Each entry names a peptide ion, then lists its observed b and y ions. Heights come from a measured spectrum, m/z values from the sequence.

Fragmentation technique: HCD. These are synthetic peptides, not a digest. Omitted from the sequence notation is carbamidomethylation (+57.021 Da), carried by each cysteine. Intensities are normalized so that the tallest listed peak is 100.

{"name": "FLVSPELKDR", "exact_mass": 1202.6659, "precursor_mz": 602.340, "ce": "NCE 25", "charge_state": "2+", "data": {"175.1190": [11, "y1"], "261.1598": [100, "b2"], "290.1459": [4, "y2"], "360.2282": [23, "b3"], "379.2138": [19, "y6²⁺"], "418.2408": [4, "y3"], "422.7298": [41, "y7²⁺"], "447.2602": [17, "b4"], "472.2640": [70, "y8²⁺"], "528.8060": [22, "y9²⁺"], "531.3250": [6, "y4"], "660.3675": [3, "y5"], "673.3555": [1, "b6"], "757.4203": [79, "y6"], "844.4523": [95, "y7"], "914.5346": [1, "b8"], "943.5208": [84, "y8"], "1029.5615": [6, "b9"], "1056.6047": [2, "y9"]}}

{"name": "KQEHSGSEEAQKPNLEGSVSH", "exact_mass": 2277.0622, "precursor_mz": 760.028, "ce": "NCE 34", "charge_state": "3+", "data": {"156.0768": [100, "y1"], "243.1088": [64, "y2"], "257.1608": [11, "b2"], "342.1772": [9, "y3"], "377.6776": [2, "b7²⁺"], "386.2034": [9, "b3"], "429.2092": [6, "y4"], "442.1989": [8, "b8²⁺"], "470.2302": [14, "y9²⁺"], "486.2307": [24, "y5"], "506.7202": [22, "b9²⁺"], "523.2623": [21, "b4"], "534.2776": [11, "y10²⁺"], "542.2387": [19, "b10²⁺"], "606.2680": [12, "b11²⁺"], "610.2944": [8, "b5"], "615.2733": [13, "y6"], "633.8255": [2, "y12²⁺"], "667.3158": [4, "b6"], "670.3155": [7, "b12²⁺"], "698.3468": [2, "y13²⁺"], "718.8419": [3, "b13²⁺"], "728.3574": [11, "y7"], "754.3478": [16, "b7"], "775.8633": [2, "b14²⁺"], "832.4053": [3, "b15²⁺"], "834.8948": [3, "y16²⁺"], "842.4003": [9, "y8"], "878.4108": [6, "y17²⁺"], "883.3904": [10, "b8"], "896.9266": [2, "b16²⁺"], "925.4374": [2, "b17²⁺"], "939.4531": [70, "y9"], "946.9403": [7, "y18²⁺"], "968.9534": [5, "b18²⁺"], "1011.4616": [3, "y19²⁺"], "1012.4330": [16, "b9"], "1018.4876": [4, "b19²⁺"], "1062.0037": [5, "b20²⁺"], "1067.5480": [7, "y10"], "1083.4701": [22, "b10"], "1211.5287": [22, "b11"], "1266.6437": [1, "y12"], "1339.6237": [4, "b12"]}}

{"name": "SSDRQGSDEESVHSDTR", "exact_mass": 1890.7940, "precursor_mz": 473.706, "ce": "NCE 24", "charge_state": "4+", "data": {"175.0713": [17, "b2"], "223.6033": [1, "b4²⁺"], "276.1666": [31, "y2"], "287.6326": [3, "b5²⁺"], "308.1459": [7, "y5²⁺"], "316.1433": [4, "b6²⁺"], "357.6801": [1, "y6²⁺"], "359.6594": [4, "b7²⁺"], "392.1705": [4, "y10³⁺"], "401.1961": [7, "y7²⁺"], "417.1729": [5, "b8²⁺"], "421.1812": [3, "y11³⁺"], "440.1884": [1, "y12³⁺"], "446.1994": [2, "b4"], "465.7174": [15, "y8²⁺"], "478.2256": [7, "y4"], "481.6941": [2, "b9²⁺"], "530.2387": [17, "y9²⁺"], "534.9083": [8, "y14³⁺"], "539.5522": [4, "b15³⁺"], "573.2506": [100, "y15³⁺"], "574.2579": [4, "b5"], "587.7522": [32, "y10²⁺"], "602.2613": [60, "y16³⁺"], "615.2845": [8, "y5"], "631.2794": [17, "b6"], "659.7789": [10, "y12²⁺"], "718.3115": [3, "b7"], "801.3849": [2, "y7"], "833.3384": [2, "b8"]}}

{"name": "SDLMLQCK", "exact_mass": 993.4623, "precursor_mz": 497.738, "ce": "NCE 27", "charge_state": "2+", "data": {"147.1128": [6, "y1"], "203.0663": [34, "b2"], "307.1435": [33, "y2"], "316.1503": [52, "b3"], "396.7090": [14, "y6²⁺"], "435.2020": [23, "y3"], "447.1908": [9, "b4"], "548.2861": [100, "y4"], "560.2748": [3, "b5"], "679.3266": [97, "y5"], "792.4106": [52, "y6"], "907.4376": [6, "y7"]}}

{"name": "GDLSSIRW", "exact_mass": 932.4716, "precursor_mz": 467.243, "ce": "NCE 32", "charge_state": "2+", "data": {"173.0557": [6, "b2"], "205.0972": [5, "y1"], "286.1397": [3, "b3"], "361.1983": [8, "y2"], "365.1981": [1, "b7²⁺"], "373.1718": [3, "b4"], "474.2823": [10, "y3"], "561.3143": [46, "y4"], "648.3464": [100, "y5"], "729.3890": [2, "b7"], "761.4304": [15, "y6"]}}

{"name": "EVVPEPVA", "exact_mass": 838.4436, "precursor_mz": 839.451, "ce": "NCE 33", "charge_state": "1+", "data": {"189.1234": [4, "y2"], "229.1183": [14, "b2"], "286.1761": [100, "y3"], "328.1867": [5, "b3"], "415.2187": [3, "y4"], "425.2395": [2, "b4"], "512.2715": [29, "y5"], "611.3399": [3, "y6"]}}

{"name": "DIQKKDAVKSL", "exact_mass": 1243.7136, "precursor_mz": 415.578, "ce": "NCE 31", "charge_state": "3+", "data": {"132.1019": [67, "y1"], "219.1339": [100, "y2"], "229.1183": [53, "b2"], "307.1870": [7, "b5²⁺"], "347.2289": [80, "y3"], "357.1768": [13, "b3"], "364.7005": [27, "b6²⁺"], "380.7318": [13, "y7²⁺"], "444.7793": [40, "y8²⁺"], "446.2973": [27, "y4"], "508.8086": [100, "y9²⁺"], "513.8007": [60, "b9²⁺"], "517.3344": [40, "y5"], "557.3168": [27, "b10²⁺"], "565.3506": [13, "y10²⁺"], "613.3668": [7, "b5"], "632.3614": [27, "y6"], "760.4564": [27, "y7"], "898.4993": [27, "b8"]}}

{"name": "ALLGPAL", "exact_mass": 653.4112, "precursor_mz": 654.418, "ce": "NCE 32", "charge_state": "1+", "data": {"132.1019": [4, "y1"], "185.1284": [19, "b2"], "203.1390": [7, "y2"], "298.2125": [5, "b3"], "300.1918": [100, "y3"], "355.2340": [6, "b4"], "357.2133": [58, "y4"], "452.2867": [5, "b5"], "470.2973": [17, "y5"], "523.3239": [9, "b6"]}}